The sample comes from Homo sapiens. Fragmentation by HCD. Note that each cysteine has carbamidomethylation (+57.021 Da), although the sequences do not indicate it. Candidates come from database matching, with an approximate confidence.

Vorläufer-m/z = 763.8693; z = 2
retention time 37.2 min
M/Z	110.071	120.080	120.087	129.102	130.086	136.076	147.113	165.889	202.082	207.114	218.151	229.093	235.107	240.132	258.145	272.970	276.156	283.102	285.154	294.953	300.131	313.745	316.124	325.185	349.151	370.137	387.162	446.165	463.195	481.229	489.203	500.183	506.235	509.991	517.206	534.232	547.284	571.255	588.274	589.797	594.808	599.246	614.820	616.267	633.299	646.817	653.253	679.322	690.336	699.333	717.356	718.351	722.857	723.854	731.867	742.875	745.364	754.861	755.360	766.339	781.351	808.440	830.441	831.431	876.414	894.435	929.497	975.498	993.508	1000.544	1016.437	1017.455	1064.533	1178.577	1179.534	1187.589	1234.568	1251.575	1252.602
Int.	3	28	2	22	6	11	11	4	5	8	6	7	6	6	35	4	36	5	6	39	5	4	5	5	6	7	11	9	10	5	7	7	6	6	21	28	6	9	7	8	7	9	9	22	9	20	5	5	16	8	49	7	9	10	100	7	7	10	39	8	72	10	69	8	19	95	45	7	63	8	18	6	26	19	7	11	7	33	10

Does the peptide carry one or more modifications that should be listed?
Yes. Mods: oxidation on M9.

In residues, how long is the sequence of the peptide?
It contains 13 residues.

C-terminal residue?
K, that is, lysine.

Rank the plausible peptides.
FSNNAVISM(ox)RDEK, high, 99%

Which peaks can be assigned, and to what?
120.080 [immonium F], 129.102 [y1-18], 130.086 [y1-17], 147.113 [y1], 202.082 [SN internal], 207.114 [a2], 229.093 [NN internal], 235.107 [b2], 258.145 [y2-18], 276.156 [y2], 285.154 [NAV internal], 300.131 [NNA internal], 316.124 [SNN internal], 349.151 [b3], 387.162 [SNNA internal], 446.165 [b4-17], 463.195 [b4], 506.235 [a5], 517.206 [b5-17], 534.232 [b5], 547.284 [y4], 589.797 [y10^2], 614.820 [y11-64^2], 616.267 [b6-17], 633.299 [b6], 646.817 [y11^2], 690.336 [y12^2], 717.356 [y6-64], 731.867 [precursor-64^2], 754.861 [precursor-18^2], 755.360 [precursor-17^2], 781.351 [y6], 830.441 [y7-64], 876.414 [y7-18], 894.435 [y7], 975.498 [y8-18], 993.508 [y8], 1000.544 [y9-64], 1064.533 [y9], 1178.577 [y10], 1187.589 [b11-64], 1234.568 [b11-17], 1251.575 [b11]

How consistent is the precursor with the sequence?
A theoretical m/z of 763.8670 puts the error at +3.0 ppm.

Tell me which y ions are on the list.
y1, y2, y4, y6, y7, y8, y9, y10, y11 and y12.

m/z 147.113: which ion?
m/z 147.113 corresponds to y1, i.e. the last residue (K), charge 1+.

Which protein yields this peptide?
G protein-activated inward rectifier potassium channel 4 (KCNJ5, P48544), residues 202 to 214.